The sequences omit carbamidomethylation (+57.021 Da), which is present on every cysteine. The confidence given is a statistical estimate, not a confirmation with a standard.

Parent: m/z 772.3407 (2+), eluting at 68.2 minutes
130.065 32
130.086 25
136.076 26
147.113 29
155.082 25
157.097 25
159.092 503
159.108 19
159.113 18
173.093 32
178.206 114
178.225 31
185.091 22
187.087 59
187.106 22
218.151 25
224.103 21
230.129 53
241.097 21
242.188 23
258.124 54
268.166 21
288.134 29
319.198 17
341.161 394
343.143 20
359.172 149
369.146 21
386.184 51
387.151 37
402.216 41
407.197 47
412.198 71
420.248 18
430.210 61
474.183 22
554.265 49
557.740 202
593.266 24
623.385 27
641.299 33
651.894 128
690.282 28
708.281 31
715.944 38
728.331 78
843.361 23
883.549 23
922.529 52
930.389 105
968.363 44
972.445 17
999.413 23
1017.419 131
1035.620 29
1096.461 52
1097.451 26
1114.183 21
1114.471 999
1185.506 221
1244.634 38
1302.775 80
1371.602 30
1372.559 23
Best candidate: ATWAPSSDSSFMEK [0.99]
Molecular formula: C67H98N16O24S
Mass error: +0.5 ppm
Explained intensity: 76%
Bonds covered: 11 of 13
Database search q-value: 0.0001
Source protein: Complement C3 (LOC714514, A0A5F7ZKP5)
Species: Macaca mulatta
Residues whose order the peaks leave open: A1-T2, M12-E13
Explained peaks: y1 (147.113) | y3 (407.197) | y4 (554.265) | y5 (641.299) | y6 (728.331) | y7 (843.361) | y8 (930.389) | y9 (1017.419) | y10 (1114.471) | y10++ (557.740) | y11 (1185.506) | y11++ (593.266) | y12 (1371.602) | b2 (173.093) | b3 (359.172) | b4 (430.210) | y1-NH3 (130.086) | y9-H2O (999.413) | y10-H2O (1096.461) | y10-NH3 (1097.451) | b2-H2O (155.082) | b3-H2O (341.161) | b4-H2O (412.198) | a4 (402.216) | internal PS-CO (157.097) | internal PS (185.091) | internal WA-CO (230.129) | internal WA (258.124) | internal TW (288.134) | internal PSSD (387.151) | internal PSSDS (474.183) | immonium W (159.092)
Likely co-fragmented peptide: LKGPLLNKFLTTAK (2+), giving y2 (218.151) | b2 (242.188) | y3 (319.198) | y4 (420.248) | y9 (1035.620) | y12 (1302.775)

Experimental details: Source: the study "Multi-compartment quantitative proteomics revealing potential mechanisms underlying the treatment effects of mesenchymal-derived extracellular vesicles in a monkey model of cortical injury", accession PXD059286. The sample originates from Macaca mulatta. The sample: material: depleted plasma; health: cortical injury of primary motor cortex; time: 14 days after injury (before second infusion). The protease here was trypsin. Measured on Orbitrap Fusion Lumos (HCD).